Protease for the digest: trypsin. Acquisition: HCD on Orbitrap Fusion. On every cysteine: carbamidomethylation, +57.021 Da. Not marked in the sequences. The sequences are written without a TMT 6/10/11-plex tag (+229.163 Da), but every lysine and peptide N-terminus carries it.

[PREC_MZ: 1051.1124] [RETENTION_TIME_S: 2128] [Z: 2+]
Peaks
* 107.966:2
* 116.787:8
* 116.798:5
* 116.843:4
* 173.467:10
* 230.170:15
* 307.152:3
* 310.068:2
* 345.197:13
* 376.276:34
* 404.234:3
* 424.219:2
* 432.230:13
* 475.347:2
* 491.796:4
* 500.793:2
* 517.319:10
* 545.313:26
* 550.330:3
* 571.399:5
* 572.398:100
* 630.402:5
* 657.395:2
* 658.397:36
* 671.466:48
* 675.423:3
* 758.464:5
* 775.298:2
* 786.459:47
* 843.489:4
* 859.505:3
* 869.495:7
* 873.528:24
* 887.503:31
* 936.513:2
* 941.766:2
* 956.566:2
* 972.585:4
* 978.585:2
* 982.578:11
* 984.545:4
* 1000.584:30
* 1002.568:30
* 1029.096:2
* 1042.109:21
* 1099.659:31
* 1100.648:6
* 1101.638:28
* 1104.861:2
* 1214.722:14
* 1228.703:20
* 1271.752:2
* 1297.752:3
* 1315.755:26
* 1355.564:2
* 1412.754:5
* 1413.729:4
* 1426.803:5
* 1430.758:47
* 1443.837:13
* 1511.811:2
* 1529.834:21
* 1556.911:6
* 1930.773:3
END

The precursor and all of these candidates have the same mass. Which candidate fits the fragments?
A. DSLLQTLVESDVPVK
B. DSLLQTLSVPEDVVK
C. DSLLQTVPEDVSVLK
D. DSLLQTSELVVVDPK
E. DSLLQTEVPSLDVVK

A, i.e. DSLLQTLVESDVPVK. Ion types: b and y; matched: 21 for A, 14 for B, 11 for C, 11 for D and 12 for E.

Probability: 0.99
Assignments:
376.28: y1
475.35: y2
572.40: y3
671.47: y4
873.53: y6
1002.57: y7
1101.64: y8
1214.72: y9
1443.84: y11
1556.91: y12
345.20: b1
432.23: b2
545.31: b3
658.40: b4
786.46: b5
887.50: b6
1000.58: b7
1099.66: b8
1228.70: b9
1430.76: b11
1529.83: b12
1297.75: y10-H2O
1426.80: y11-NH3
869.50: b6-H2O
982.58: b7-H2O
1412.75: b11-H2O
1413.73: b11-NH3
1511.81: b12-H2O
404.23: a2
517.32: a3
630.40: a4
758.46: a5
859.51: a6
1042.11: parent-H2O^2
230.17: whole tag